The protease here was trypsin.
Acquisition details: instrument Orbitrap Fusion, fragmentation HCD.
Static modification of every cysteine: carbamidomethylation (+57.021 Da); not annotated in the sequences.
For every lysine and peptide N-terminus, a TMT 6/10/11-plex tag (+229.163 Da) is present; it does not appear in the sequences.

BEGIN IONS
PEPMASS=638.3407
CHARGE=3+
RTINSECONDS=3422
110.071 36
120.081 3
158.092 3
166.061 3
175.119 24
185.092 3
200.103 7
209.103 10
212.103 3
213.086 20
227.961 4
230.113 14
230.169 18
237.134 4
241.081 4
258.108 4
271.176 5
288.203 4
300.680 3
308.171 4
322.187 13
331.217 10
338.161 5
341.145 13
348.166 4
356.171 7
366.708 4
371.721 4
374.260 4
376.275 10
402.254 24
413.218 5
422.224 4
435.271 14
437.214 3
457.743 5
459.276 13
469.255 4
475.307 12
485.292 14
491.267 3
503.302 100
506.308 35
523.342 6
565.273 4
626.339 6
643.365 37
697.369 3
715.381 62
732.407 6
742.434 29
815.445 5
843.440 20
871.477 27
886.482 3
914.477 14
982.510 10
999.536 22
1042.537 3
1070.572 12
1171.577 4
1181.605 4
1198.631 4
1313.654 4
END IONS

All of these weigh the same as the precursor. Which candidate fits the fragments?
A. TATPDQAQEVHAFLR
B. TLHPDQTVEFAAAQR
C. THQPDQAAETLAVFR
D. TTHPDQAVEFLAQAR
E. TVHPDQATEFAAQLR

Candidate A.

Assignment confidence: 99%
What each peak is:
110.071 imm H
120.081 imm F
158.092 y1-NH3
175.119 y1
185.092 internal-PD-CO
200.103 internal-QA
209.103 internal-HA
213.086 internal-PD
230.113 internal-QE-CO
230.169 whole tag
237.134 internal-VH
258.108 internal-QE
271.176 y2-NH3
288.203 y2
308.171 internal-VHA
322.187 y5(2+)
331.217 b1
341.145 internal-PDQ
356.171 internal-HAF
371.721 y6(2+)
374.260 a2
402.254 b2
435.271 y3
437.214 internal-EVHA
469.255 internal-HAFL
475.307 a3
485.292 b3-H2O
491.267 y8-H2O(2+)
503.302 b3
506.308 y4
626.339 y5-NH3
643.365 y5
697.369 b5-H2O
715.381 b5
742.434 y6
815.445 a6
843.440 b6
871.477 y7
886.482 a7
914.477 b7
982.510 y8-NH3
999.536 y8
1042.537 b8
1070.572 y9
1171.577 b9
1181.605 y10-NH3
1198.631 y10
1313.654 y11